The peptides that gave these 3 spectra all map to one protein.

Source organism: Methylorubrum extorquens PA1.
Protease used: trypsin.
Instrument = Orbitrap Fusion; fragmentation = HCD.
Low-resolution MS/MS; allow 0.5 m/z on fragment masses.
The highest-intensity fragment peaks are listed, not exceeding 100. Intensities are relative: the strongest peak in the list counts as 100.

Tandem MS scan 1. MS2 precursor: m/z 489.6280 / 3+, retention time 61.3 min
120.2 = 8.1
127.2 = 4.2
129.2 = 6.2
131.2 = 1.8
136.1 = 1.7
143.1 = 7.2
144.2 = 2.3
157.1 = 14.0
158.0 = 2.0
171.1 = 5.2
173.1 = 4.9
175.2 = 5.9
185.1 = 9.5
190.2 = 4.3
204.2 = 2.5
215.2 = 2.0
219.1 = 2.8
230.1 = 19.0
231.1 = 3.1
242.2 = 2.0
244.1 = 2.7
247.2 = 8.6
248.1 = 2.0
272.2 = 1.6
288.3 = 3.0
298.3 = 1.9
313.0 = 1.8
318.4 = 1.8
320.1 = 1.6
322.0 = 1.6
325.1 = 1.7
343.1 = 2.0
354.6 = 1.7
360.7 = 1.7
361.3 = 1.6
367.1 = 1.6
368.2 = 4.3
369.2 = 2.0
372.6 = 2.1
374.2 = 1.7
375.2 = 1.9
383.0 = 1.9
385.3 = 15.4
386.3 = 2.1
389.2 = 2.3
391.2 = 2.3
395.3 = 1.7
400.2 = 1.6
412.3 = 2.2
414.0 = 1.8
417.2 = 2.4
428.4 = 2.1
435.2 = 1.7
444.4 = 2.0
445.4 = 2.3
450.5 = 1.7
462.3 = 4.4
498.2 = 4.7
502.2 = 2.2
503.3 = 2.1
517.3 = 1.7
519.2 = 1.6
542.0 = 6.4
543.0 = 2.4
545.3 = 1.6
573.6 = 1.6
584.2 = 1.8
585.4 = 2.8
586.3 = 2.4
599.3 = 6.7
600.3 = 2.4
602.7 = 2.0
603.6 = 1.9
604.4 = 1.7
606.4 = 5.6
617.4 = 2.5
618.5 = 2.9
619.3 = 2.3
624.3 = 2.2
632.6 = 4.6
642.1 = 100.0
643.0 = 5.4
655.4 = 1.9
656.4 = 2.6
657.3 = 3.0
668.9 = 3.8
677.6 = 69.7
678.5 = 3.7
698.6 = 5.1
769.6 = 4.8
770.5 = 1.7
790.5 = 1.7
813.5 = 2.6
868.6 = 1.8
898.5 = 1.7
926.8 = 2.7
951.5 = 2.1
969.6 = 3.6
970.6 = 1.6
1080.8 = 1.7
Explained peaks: y1 +R 175.2; y2 +L 288.3; y6 698.6; y7 +D 813.5; y10²⁺ +ERI 606.4; y11²⁺ +A 642.1; y12²⁺ +A 677.6; b2 +LA 185.1; b7 769.6; b9 +VT 969.6; y1-H2O or a2 157.1; y3 or b4 385.3; b7 13C 770.5; b9 13C 970.6
Putative peptide: LAAERIDVTLPLR (prob. 99%)

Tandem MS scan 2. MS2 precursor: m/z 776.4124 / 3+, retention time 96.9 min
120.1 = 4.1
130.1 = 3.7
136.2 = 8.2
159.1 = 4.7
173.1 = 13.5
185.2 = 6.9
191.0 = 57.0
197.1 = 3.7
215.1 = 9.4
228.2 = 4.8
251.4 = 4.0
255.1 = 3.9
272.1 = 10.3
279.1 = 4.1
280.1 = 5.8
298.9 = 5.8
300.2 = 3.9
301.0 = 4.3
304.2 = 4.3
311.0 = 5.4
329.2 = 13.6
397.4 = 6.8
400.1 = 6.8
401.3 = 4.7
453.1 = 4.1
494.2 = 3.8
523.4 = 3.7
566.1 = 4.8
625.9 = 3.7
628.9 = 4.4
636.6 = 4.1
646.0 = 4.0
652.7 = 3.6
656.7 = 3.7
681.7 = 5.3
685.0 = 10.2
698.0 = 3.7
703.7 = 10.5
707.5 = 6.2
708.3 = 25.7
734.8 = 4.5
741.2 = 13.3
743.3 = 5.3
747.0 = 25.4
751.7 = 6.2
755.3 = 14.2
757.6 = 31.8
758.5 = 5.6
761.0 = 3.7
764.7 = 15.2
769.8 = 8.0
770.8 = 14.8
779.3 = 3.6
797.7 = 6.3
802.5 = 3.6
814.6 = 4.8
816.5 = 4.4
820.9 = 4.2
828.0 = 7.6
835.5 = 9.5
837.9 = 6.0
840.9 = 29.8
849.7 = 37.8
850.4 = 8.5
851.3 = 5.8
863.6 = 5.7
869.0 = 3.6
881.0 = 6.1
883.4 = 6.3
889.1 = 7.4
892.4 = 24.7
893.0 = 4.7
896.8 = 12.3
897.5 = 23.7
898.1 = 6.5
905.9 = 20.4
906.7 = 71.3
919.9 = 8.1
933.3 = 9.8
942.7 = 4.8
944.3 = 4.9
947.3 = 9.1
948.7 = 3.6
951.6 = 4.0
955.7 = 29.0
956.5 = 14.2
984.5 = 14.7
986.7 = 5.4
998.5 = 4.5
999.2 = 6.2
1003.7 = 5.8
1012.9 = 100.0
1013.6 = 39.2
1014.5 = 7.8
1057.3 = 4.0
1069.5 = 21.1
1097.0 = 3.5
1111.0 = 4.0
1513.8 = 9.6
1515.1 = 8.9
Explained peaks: y2 +TA 191.0; y3 +L 304.2; y9 814.6; y14²⁺ 698.0; b2 +WL 300.2; b3²⁺ +E 215.1; b7 933.3; b11²⁺ 708.3; b12 +V 1513.8; b12²⁺ 757.6; b14²⁺ +PS 849.7; b15²⁺ +L 905.9; b16²⁺ +V 955.7; b17²⁺ +G 984.5; b18²⁺ +G 1012.9; b19²⁺ +L 1069.5; b20³⁺ +T 747.0; y2-H2O 173.1; y5-H2O 400.1; a2 272.1; b14-H2O²⁺ or b14-NH3²⁺ 840.9; imm. F 120.1; imm. Y 136.2
Putative peptide: WLEHYGFRPIDVPSLVGGLTA (prob. 99%)

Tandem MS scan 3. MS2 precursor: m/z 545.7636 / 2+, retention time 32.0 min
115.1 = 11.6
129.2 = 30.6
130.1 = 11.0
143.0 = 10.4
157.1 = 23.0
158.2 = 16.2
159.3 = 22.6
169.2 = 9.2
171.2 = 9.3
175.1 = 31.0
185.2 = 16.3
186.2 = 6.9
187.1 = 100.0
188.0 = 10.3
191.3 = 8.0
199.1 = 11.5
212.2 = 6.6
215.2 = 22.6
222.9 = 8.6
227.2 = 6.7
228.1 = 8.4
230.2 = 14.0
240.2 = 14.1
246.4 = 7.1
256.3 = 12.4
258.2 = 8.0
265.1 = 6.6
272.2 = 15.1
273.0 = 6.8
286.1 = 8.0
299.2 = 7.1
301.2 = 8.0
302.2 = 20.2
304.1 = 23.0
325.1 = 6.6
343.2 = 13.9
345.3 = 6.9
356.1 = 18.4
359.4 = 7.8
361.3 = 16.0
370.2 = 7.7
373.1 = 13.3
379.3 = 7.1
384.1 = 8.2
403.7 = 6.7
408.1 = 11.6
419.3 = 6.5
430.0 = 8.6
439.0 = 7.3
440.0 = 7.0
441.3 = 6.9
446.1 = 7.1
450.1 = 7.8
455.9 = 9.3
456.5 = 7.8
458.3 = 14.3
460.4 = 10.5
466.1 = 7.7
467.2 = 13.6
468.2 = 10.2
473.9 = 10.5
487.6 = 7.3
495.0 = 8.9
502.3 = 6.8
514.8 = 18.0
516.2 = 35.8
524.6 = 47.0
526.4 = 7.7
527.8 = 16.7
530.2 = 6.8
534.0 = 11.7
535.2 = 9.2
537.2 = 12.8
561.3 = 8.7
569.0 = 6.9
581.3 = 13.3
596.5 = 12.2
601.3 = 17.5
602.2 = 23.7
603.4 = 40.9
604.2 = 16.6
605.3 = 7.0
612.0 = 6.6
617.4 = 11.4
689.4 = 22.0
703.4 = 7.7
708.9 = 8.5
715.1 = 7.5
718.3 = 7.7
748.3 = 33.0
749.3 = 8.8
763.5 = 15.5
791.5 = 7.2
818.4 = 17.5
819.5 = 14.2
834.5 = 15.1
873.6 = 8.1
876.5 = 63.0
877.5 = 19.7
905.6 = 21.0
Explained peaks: y1 +R 175.1; y2 +E 304.1; y3 +D 419.3; y4 +P 516.2; y6 +MT 748.3; y8 +GA 876.5; b2 +TL 215.2; b3 +G 272.2; b4 +A 343.2; y1-H2O 157.1; y2-H2O 286.1; b4-H2O 325.1; a2 187.1; y6 13C 749.3; y8 13C 877.5
Putative peptide: TLGAMTPDER (prob. 99%)

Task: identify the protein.
Phenylalanine--tRNA ligase alpha subunit (pheS, A0A2N9AUF0).

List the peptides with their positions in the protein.
TLGAMTPDER (43-52), LAAERIDVTLPLR (86-98), WLEHYGFRPIDVPSLVGGLTA (339-359).

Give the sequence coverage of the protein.
The sequence coverage is 44 of 359 residues, equal to 12%.